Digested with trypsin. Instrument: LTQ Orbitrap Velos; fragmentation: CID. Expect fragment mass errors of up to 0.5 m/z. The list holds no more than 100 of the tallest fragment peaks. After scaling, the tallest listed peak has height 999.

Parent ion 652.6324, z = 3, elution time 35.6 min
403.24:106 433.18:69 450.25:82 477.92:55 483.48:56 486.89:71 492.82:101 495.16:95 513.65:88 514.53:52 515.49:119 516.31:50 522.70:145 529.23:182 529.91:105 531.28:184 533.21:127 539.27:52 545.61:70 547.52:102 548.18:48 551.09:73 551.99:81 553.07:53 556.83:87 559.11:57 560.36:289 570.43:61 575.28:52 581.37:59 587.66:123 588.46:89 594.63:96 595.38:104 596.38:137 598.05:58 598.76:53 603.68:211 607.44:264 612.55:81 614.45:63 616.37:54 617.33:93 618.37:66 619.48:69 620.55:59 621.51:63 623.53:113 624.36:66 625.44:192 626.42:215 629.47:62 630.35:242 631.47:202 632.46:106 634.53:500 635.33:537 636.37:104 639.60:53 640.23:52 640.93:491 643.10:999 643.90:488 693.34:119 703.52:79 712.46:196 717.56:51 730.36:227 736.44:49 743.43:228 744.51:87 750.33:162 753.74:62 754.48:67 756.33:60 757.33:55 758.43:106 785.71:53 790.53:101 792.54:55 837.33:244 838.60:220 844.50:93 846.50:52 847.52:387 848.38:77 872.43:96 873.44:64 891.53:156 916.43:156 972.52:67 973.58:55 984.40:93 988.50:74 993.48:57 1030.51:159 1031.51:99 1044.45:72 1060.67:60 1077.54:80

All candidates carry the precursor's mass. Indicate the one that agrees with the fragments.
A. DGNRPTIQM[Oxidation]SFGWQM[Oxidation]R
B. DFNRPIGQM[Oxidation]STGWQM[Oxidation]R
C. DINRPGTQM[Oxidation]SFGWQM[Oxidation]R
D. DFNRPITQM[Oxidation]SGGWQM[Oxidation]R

(D)
How many b and y ions match? 11 for A, 15 for B, 10 for C and 23 for D.

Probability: 99%
Annotated peaks:
- 450.25: y3
- 693.34: y5
- 750.33: y6
- 837.33: y7
- 984.40: y8
- 492.82: y8²⁺
- 556.83: y9²⁺
- 607.44: y10²⁺
- 712.46: y12²⁺
- 790.53: y13²⁺
- 847.52: y14²⁺
- 533.21: b4
- 630.35: b5
- 743.43: b6
- 844.50: b7
- 972.52: b8
- 560.36: b9²⁺
- 891.53: b15²⁺
- 744.51: b6 13C